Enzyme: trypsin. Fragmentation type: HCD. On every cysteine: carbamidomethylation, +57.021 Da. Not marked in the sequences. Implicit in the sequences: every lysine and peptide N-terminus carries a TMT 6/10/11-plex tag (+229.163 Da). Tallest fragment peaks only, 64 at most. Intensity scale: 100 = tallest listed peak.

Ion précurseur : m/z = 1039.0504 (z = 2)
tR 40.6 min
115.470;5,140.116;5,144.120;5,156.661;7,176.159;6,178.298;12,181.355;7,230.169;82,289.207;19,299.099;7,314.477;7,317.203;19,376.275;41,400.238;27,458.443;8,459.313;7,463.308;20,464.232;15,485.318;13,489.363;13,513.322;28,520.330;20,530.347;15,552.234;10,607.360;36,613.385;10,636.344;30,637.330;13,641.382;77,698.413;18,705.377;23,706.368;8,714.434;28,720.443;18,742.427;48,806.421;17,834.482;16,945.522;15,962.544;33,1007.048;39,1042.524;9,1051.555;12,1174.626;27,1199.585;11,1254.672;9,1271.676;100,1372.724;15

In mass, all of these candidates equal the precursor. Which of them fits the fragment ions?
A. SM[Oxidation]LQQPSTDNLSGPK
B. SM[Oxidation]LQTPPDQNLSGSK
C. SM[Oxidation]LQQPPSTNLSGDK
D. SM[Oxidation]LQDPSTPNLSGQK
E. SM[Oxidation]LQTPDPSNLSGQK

B - SM[Oxidation]LQTPPDQNLSGSK.

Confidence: 99%
Fragment assignments: intact tag at 230.169, a1 at 289.207, b1 at 317.203, y1 at 376.275, b2-CH4SO at 400.238, y2 at 463.308, b2 at 464.232, b3-CH4SO at 513.322, y3 at 520.330, y4 at 607.360, y10²⁺ at 636.344, b4-CH4SO at 641.382, b4 at 705.377, y5 at 720.443, b5-CH4SO at 742.427, b5 at 806.421, y6 at 834.482, y7-NH3 at 945.522, y7 at 962.544, precursor-CH4SO²⁺ at 1007.048, b8-CH4SO at 1051.555, y9 at 1174.626, y10 at 1271.676, y11 at 1372.724